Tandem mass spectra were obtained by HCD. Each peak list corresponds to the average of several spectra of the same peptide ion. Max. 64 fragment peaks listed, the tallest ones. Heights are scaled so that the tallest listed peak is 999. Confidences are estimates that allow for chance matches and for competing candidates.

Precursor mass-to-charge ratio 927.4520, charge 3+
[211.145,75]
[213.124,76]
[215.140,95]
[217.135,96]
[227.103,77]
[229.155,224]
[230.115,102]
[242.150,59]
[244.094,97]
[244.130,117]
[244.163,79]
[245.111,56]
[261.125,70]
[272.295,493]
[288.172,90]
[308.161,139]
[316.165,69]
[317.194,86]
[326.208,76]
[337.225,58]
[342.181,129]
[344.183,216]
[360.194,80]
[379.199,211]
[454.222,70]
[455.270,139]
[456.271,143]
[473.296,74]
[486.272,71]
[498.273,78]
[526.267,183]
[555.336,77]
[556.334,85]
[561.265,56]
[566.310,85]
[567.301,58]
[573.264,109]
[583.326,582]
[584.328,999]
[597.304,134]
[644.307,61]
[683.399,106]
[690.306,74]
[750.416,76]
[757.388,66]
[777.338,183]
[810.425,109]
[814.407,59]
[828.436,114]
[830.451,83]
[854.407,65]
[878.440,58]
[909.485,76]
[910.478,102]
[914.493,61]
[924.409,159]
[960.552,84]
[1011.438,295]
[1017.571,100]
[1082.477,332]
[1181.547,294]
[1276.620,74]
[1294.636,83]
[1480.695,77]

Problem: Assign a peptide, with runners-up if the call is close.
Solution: E[Glu->pyro-Glu]VPAFAADAIGYLDAIVASFSEEDAAR, probability 99%

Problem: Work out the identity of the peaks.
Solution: 317.194 is y3, 561.265 is y5, 690.306 is y6, 777.338 is y7, 924.409 is y8, 1011.438 is y9, 1082.477 is y10, 1181.547 is y11, 1294.636 is y12, 1480.695 is y14, 308.161 is b3, 379.199 is b4, 526.267 is b5, 597.304 is b6, 854.407 is b9, 1276.620 is y12-H2O, 498.273 is a5, 242.150 is int AIG, 316.165 is int PAF, 573.264 is int PAFAAD

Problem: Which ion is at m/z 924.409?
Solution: The signal at m/z 924.409 corresponds to y8, namely the last 8 residues (FSEEDAAR), charge 1+.